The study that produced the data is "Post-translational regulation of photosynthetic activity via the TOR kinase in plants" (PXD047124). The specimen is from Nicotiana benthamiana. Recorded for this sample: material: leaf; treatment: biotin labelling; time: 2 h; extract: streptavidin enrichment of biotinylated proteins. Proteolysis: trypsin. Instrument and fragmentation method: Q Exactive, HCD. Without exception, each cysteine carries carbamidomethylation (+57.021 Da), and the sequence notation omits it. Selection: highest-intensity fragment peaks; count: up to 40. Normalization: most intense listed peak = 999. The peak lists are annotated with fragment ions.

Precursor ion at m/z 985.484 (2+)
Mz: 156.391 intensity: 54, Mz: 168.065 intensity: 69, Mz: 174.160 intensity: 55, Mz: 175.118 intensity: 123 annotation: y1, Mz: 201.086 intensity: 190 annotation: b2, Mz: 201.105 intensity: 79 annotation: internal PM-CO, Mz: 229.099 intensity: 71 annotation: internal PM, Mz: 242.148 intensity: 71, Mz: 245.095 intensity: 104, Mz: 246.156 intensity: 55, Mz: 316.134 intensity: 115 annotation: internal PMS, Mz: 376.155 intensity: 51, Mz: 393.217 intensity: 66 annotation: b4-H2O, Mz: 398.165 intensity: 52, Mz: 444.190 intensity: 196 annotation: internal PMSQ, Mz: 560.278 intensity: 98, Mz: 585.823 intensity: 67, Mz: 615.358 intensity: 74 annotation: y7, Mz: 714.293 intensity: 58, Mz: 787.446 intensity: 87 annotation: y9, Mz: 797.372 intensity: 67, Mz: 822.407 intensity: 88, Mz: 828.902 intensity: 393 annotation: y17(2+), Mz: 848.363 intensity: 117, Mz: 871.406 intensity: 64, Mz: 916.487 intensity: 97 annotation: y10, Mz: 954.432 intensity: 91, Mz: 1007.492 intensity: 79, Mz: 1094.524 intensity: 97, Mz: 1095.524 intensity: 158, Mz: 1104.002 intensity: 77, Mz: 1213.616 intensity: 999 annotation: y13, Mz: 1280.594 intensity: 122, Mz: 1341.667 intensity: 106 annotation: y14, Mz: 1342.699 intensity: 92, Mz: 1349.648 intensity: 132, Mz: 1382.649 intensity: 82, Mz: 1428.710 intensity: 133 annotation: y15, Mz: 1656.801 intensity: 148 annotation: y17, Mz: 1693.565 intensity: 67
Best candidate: EALPMSQPAEETAGGGLGVR, 0.90
Molecular formula: C82H136N24O30S
Share of listed intensity explained: 58%
Cleavages seen: 9 of 19
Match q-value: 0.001
Precursor neutral mass: 1968.953 Da
Residues whose order the peaks leave open: E1-A2, P4-M5, P8-E10, T12-A13, G14-V19